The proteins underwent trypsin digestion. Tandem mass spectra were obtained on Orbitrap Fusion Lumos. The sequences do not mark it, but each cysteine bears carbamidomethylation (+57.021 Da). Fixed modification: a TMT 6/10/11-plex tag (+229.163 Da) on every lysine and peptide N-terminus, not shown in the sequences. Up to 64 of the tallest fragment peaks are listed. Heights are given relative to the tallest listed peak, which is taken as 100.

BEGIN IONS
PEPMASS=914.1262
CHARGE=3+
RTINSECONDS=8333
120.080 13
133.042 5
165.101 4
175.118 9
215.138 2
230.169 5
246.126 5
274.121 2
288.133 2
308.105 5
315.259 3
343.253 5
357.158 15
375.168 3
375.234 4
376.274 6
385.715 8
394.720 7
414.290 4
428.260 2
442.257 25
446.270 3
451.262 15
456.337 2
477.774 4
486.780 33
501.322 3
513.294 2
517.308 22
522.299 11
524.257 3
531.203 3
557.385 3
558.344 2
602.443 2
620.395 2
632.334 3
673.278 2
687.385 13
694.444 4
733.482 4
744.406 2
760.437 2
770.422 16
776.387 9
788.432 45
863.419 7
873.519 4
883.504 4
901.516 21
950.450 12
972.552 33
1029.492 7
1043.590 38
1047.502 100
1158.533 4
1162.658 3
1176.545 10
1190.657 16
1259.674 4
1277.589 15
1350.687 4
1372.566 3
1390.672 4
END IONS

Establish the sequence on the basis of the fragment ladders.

A neutral mass of 2739.357 Da follows from the precursor at m/z 914.1262 with charge 3+.

The y-ion series, read from the C-terminus, with a start of 19.018 (water plus a proton):
y1 175.118: +156.100 = R
y3 375.234: +200.116 = a gap that may be L/I + S, or T + V (this step gives no order)
y4 446.270: +71.036 = A
y5 517.308: +71.038 = A
y6 632.334: +115.026 = D
y8 776.387: +144.053 = a gap that may be G + S (this step gives no order)
y9 863.419: +87.032 = S
y10 950.450: +87.031 = S
y11 1047.502: +97.052 = P
y12 1176.545: +129.043 = E
y13 1277.589: +101.044 = T
y14 1390.672: +113.083 = L/I
From: last y ion; to: whole peptide (MH+); difference: 1349.69 = an unread stretch

From a start of one proton (1.007), the b ions read from the N-terminal end:
b1 343.253: +342.246 = L/I with the terminal +229.16
b2 414.290: +71.037 = A
b3 501.322: +87.032 = S
b4 558.344: +57.022 = G
b5 687.385: +129.041 = E
b6 788.432: +101.047 = T
b7 901.516: +113.084 = L/I
b8 972.552: +71.036 = A
b9 1043.590: +71.038 = A
b10 1190.657: +147.067 = F
b11 1350.687: +160.030 = C(+57.02)

What the steps support is LASGETLAAFCLTEPSS(144.053 Da)DAA(200.116 Da)R; they leave the rest open. Mass does not tell L from I, so L stands for either.

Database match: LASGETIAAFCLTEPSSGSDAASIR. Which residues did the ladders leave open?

144.053 = GS (calculated 144.053)
200.116 = SI (calculated 200.116)
Calculated mass 2739.359 Da; observed 2739.357 Da.

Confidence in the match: confident
Peak identities:
mz,ion
120.08,immonium F
133.04,immonium C(cam)
175.12,y1+
215.14,int TI
230.17,whole tag
246.13,int CL-CO
274.12,int CL
308.11,int FC
315.26,a1+
343.25,b1+
357.16,int CLT-H2O
375.17,int CLT
375.23,y3+
414.29,b2+
428.26,y4-H2O+
446.27,y4+
501.32,b3+
517.31,y5+
524.26,y11++
531.20,int PSSGSD
558.34,b4+
632.33,y6+
687.39,b5+
760.44,a6+
770.42,b6-H2O+
776.39,y8+
788.43,b6+
863.42,y9+
873.52,a7+
883.50,b7-H2O+
901.52,b7+
950.45,y10+
972.55,b8+
1029.49,y11-H2O+
1043.59,b9+
1047.50,y11+
1158.53,y12-H2O+
1162.66,a10+
1176.55,y12+
1190.66,b10+
1277.59,y13+
1350.69,b11+
1390.67,y14+